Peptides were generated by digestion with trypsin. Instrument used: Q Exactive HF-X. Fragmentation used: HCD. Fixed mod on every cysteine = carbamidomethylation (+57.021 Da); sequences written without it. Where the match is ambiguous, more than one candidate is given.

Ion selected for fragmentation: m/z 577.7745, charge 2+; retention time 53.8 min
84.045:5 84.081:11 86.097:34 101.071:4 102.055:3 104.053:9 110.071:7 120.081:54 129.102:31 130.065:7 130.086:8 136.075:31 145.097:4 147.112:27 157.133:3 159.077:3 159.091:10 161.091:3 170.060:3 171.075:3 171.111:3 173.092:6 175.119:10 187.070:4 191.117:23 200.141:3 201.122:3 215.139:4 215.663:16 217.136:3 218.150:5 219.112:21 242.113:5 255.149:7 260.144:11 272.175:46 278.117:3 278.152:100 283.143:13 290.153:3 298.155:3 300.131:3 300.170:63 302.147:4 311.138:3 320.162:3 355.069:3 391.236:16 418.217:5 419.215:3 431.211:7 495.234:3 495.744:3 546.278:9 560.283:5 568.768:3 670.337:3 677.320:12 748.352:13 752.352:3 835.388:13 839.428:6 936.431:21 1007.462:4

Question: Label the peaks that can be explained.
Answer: y_1 +R (175.119), y_3 +GW (418.217), y_4 +Q (546.278), y_5 +M (677.320), y_6 +A (748.352), y_7 +S (835.388), y_8 +T (936.431), y_9 +A (1007.462), b_2 +FA (219.112), b_3 +T (320.162), y_9-H2O^2+ (495.234), b_3-H2O (302.147), a_2 (191.117), prec-H2O^2+ (568.768), Q-NH3 immonium (84.045), Q immonium (101.071), M immonium (104.053), F immonium (120.081), W immonium (159.091)

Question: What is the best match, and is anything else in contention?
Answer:
1. FATSAMQGWR [99%]